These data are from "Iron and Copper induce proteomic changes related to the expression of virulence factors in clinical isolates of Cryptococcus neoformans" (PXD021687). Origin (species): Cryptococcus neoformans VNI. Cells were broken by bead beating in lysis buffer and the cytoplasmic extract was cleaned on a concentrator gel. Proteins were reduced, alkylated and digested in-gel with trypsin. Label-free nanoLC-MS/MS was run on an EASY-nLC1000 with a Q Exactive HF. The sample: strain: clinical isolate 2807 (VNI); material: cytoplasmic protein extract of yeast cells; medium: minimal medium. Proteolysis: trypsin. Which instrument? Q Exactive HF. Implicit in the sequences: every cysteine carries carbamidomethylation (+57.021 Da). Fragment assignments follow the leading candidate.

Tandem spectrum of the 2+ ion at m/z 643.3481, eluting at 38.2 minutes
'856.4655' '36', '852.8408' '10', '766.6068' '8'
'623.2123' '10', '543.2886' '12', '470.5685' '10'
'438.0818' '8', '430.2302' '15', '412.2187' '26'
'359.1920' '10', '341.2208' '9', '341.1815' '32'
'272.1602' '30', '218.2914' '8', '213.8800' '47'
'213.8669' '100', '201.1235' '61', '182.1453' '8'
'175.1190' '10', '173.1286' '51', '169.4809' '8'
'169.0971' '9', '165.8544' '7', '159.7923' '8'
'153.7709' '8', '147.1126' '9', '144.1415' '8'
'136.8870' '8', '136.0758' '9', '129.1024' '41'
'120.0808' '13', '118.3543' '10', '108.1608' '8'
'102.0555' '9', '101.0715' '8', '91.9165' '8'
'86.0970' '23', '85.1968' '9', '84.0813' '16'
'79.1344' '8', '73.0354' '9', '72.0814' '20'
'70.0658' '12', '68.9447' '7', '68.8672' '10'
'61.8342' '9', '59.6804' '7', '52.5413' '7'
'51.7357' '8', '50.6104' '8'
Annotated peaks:
  147.1126 y1
  856.4655 y7
  543.2886 y10^2+
  201.1235 b2
  272.1602 b3
  359.1920 b4
  430.2302 b5
  129.1024 y1-18
  341.1815 b4-18
  412.2187 b5-18
  173.1286 a2
  70.0658 Imm-P
  84.0813 Imm-K-17
  86.0970 Imm-L/I
  101.0715 Imm-Q
  136.0758 Imm-Y
Leading candidate: SLASAPAYQHLK
P(correct): 90%
Chemical formula: C58H92N16O17
Precursor mass error: -0.8 ppm
Share of listed intensity explained: 48%
Bond coverage: 5 of 11
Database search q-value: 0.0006
From protein: Cytoplasmic protein (CNAG_06059, J9VVJ3)
Position in protein: 107-118
Measured neutral mass: 1284.682 Da